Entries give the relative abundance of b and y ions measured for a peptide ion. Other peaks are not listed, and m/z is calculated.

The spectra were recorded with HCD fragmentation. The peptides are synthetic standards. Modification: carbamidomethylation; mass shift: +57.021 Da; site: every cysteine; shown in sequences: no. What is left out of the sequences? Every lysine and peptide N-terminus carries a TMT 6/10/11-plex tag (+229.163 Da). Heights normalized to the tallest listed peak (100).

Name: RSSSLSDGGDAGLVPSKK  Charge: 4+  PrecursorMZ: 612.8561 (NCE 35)
(1531.7914,2) = b14
(1432.7229,4) = b13
(1319.6389,8) = b12
(1262.6174,1) = b11
(1191.5803,5) = b10
(1186.7924,1) = y7
(1076.5533,1) = b9
(1019.5319,2) = b8
(1016.6868,3) = y5
(962.5104,8) = b7
(917.6184,36) = y4
(901.5248,1) = y14++
(847.4835,2) = b6
(844.9828,2) = y13++
(820.5657,3) = y3
(801.4668,4) = y12++
(766.3993,12) = b14++
(743.9533,24) = y11++
(716.8651,25) = b13++
(715.4426,5) = y10++
(686.9318,6) = y9++
(660.3231,39) = b12++
(647.3674,3) = b4
(631.8124,12) = b11++
(629.4184,20) = y8++
(596.2938,49) = b10++
(593.8998,28) = y7++
(565.3891,6) = y6++
(538.7803,5) = b9++
(510.2696,5) = b8++
(508.8470,27) = y5++
(481.7589,67) = b7++
(459.3128,100) = y4++
(424.2454,6) = b6++
(410.7865,4) = y3++
(376.2757,7) = y1
(367.2704,1) = y2++
(324.1873,4) = b4++
(306.5443,5) = y4+++

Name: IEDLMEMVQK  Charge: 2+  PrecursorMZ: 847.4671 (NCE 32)
(1351.6799,21) = y9
(1318.6584,10) = b9
(1222.6373,14) = y8
(1190.5999,22) = b8
(1107.6104,44) = y7
(1091.5315,25) = b7
(994.5263,23) = y6
(960.4910,36) = b6
(863.4858,23) = y5
(831.4484,22) = b5
(734.4432,28) = y4
(700.4079,28) = b4
(603.4027,24) = y3
(587.3238,100) = b3
(504.3343,45) = y2
(472.2969,27) = b2
(376.2757,47) = y1
(343.2543,46) = b1

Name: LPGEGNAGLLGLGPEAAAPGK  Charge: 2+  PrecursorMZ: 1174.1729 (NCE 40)
(1746.9587,2) = b17
(1675.9216,1) = b16
(1604.8845,1) = b15
(1378.7892,3) = b13
(1321.7677,5) = b12
(1309.7677,3) = y12
(1208.6836,11) = b11
(1196.6836,7) = y11
(1151.6622,8) = b10
(1139.6622,2) = y10
(1038.5781,15) = b9
(1026.5781,13) = y9
(969.5566,7) = y8
(925.4941,14) = b8
(868.4726,6) = b7
(797.4355,9) = b6
(743.4613,8) = y6
(683.3926,2) = b5
(672.4242,9) = y5
(626.3711,8) = b4
(601.3871,25) = y4
(530.3500,100) = y3
(497.3285,3) = b3
(440.3070,2) = b2
(433.2972,5) = y2
(376.2757,15) = y1
(343.2543,37) = b1

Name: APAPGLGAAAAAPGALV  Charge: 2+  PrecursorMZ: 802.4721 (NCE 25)
(1373.7739,1) = b15
(1148.6625,65) = b12
(1077.6254,14) = b11
(1006.5883,5) = b10
(935.5512,3) = b9
(864.5141,2) = b8
(736.4555,2) = b6
(623.3714,1) = b5
(527.3188,13) = y6
(469.2972,6) = b3
(456.2816,100) = y5
(301.2073,1) = b1
(231.1703,2) = y2

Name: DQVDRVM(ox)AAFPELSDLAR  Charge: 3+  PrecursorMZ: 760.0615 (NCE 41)
(1189.6212,10) = y11
(1118.5841,10) = y10
(1047.5470,14) = y9
(942.5206,4) = b6
(900.4785,46) = y8
(803.4258,18) = y7
(802.9006,7) = b12++
(689.8530,15) = b10++
(687.3511,41) = b4
(674.3832,27) = y6
(616.3188,8) = b9++
(580.8002,6) = b8++
(572.3242,29) = b3
(561.2991,10) = y5
(545.2816,3) = b7++
(474.2671,14) = y4
(473.2557,25) = b2
(471.7639,6) = b6++
(450.7429,11) = y8++
(422.2297,28) = b5++
(359.2401,100) = y3
(345.1971,38) = b1
(246.1561,9) = y2
(175.1190,85) = y1